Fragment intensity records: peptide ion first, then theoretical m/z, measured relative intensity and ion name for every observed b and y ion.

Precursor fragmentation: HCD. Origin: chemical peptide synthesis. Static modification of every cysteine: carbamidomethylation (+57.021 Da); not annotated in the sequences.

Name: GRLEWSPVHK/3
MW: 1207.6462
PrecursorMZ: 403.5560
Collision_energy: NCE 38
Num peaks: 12
147.113 12 y1
214.130 40 b2
240.650 8 y4^2
284.172 72 y2
327.214 20 b3
383.240 15 y3
456.257 100 b4
480.293 27 y4
498.269 4 y8^2
567.325 8 y5
642.336 10 b5
729.368 4 b6

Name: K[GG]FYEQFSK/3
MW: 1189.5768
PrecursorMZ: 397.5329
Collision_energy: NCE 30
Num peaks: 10
147.113 84 y1
234.145 91 y2
381.213 78 y3
390.214 49 b2
509.272 44 y4
553.277 52 b3
638.314 100 y5
682.320 9 b4
801.378 47 y6
948.446 7 y7

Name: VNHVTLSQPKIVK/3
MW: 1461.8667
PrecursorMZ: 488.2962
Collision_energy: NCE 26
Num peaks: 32
147.113 61 y1
214.119 35 b2
246.181 9 y2
276.150 3 b5^2
292.710 35 y5^2
332.692 7 b6^2
351.178 54 b3
356.739 3 y6^2
359.265 9 y3
376.208 11 b7^2
400.255 16 y7^2
440.238 5 b8^2
450.246 28 b4
456.797 9 y8^2
487.360 5 y4
488.764 65 b9^2
507.321 57 y9^2
551.294 20 b5
556.856 64 y10^2
584.413 100 y5
609.354 27 b11^2
625.385 96 y11^2
658.888 22 b12^2
664.378 15 b6
682.406 22 y12^2
712.472 5 y6
751.410 11 b7
799.504 18 y7
879.468 8 b8
912.588 5 y8
1013.635 9 y9
1112.704 1 y10

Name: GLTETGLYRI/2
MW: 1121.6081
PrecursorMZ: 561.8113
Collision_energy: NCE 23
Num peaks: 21
132.102 4 y1
171.113 26 b2
272.160 27 b3
288.203 13 y2
361.713 2 y6^2
401.203 11 b4
426.235 2 y7^2
451.266 27 y3
476.759 58 y8^2
496.264 20 b9^2
502.251 20 b5
533.301 3 y9^2
559.272 4 b6
564.350 14 y4
621.372 83 y5
672.356 6 b7
722.420 100 y6
835.420 3 b8
851.462 46 y7
952.510 52 y8
991.521 4 b9

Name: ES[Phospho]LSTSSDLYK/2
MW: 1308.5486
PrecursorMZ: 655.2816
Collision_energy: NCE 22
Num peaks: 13
147.113 18 y1
297.048 10 b2
310.176 25 y2
410.132 3 b3
423.260 9 y3
450.719 5 y8^2
497.164 3 b4
538.287 11 y4
625.319 41 y5
712.351 86 y6
813.399 85 y7
900.431 100 y8
1013.515 13 y9

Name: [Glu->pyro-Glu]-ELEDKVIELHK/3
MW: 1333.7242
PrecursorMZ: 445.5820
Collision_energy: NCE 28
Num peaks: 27
142.589 1 y2^2
147.113 26 y1
199.132 17 y3^2
225.123 50 b2
263.653 9 y4^2
284.172 62 y2
299.148 4 b5^2
320.195 33 y5^2
348.682 2 b6^2
354.166 11 b3
369.729 5 y6^2
397.256 50 y3
433.777 29 y7^2
469.193 5 b4
491.290 53 y8^2
526.298 100 y4
555.811 48 y9^2
594.817 2 b10^2
597.288 17 b5
612.353 2 y10^2
639.382 52 y5
696.356 66 b6
738.451 15 y6
809.440 9 b7
866.546 1 y7
938.483 2 b8
1051.567 1 b9

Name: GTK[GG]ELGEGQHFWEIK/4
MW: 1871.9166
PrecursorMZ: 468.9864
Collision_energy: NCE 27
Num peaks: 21
147.113 12 y1
159.076 10 b2
260.197 21 y2
322.174 3 b5^2
389.239 4 y3
401.214 6 b3
430.227 8 y6^2
522.767 27 y8^2
530.257 17 b4
572.290 10 y13^3
575.319 8 y4
587.288 20 y9^2
605.972 2 y14^3
615.799 100 y10^2
643.341 3 b5
672.341 18 y11^2
700.362 2 b6
722.387 8 y5
736.862 5 y12^2
859.446 9 y6
1044.526 3 y8

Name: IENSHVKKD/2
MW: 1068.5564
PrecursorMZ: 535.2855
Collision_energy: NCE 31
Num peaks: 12
243.134 80 b2
262.140 63 y2
390.235 29 y3
414.222 55 y7^2
468.767 55 b8^2
478.743 35 y8^2
581.268 66 b5
626.362 21 y5
680.336 43 b6
713.394 22 y6
827.437 100 y7
956.480 71 y8

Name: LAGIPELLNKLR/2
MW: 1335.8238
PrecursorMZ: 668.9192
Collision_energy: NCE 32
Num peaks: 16
175.119 4 y1
185.128 12 b2
242.150 49 b3
288.203 1 y2
355.234 6 b4
378.758 1 y6^2
491.806 49 y8^2
530.341 3 y4
548.348 2 y9^2
576.859 3 y10^2
612.377 2 y11^2
643.425 4 y5
756.509 7 y6
885.552 3 y7
982.604 100 y8
1152.710 4 y10

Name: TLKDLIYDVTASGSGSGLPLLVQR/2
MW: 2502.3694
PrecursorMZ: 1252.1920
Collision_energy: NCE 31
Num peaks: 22
175.119 35 y1
303.178 19 y2
402.246 22 y3
458.261 36 b4
515.330 18 y4
571.345 45 b5
684.429 47 b6
725.467 72 y6
847.492 28 b7
895.572 19 y8
962.519 29 b8
1039.626 15 y10
1061.588 16 b9
1126.658 13 y11
1183.679 42 y12
1233.672 19 b11
1270.711 59 y13
1341.749 50 y14
1442.796 100 y15
1541.865 54 y16
1656.891 48 y17
1819.955 58 y18

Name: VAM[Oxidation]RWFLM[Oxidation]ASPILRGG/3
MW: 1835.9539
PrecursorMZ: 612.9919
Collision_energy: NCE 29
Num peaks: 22
171.113 5 b2
289.162 2 y3
306.695 15 y6^2
350.211 3 y7^2
402.246 4 y4
404.202 3 b6^2
460.744 5 b7^2
515.330 4 y5
534.262 19 b8^2
569.780 8 b9^2
612.383 100 y6
660.329 3 b5
699.415 14 y7
760.414 4 y13^2
770.452 21 y8
807.397 10 b6
833.931 9 y14^2
869.450 9 y15^2
917.487 6 y9
920.481 13 b7
1067.516 2 b8
1225.586 2 b10

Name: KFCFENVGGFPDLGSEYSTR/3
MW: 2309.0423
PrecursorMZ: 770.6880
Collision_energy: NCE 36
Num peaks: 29
175.119 16 y1
276.167 8 y2
356.660 2 b5^2
363.199 11 y3
413.681 2 b6^2
436.201 5 b3
463.215 2 b7^2
491.726 1 b8^2
520.237 2 b9^2
526.262 32 y4
562.765 13 y10^2
583.270 6 b4
655.305 12 y5
712.312 8 b5
742.337 28 y6
799.358 100 y7
826.355 20 b6
828.380 3 b15^2
912.442 75 y8
925.424 10 b7
982.445 3 b8
1027.469 43 y9
1039.467 21 b9
1124.522 76 y10
1186.535 9 b10
1271.590 2 y11
1328.612 3 y12
1385.633 3 y13
1398.615 2 b12

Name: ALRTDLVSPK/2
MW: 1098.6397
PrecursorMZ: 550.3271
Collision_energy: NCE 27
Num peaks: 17
147.113 22 y1
185.128 4 b2
244.166 95 y2
331.198 41 y3
341.230 3 b3
428.748 3 b8^2
430.266 3 y4
458.267 3 y8^2
477.274 3 b9^2
514.809 2 y9^2
543.350 19 y5
557.304 28 b5
670.388 14 b6
759.425 6 y7
769.457 48 b7
856.489 100 b8
953.541 5 b9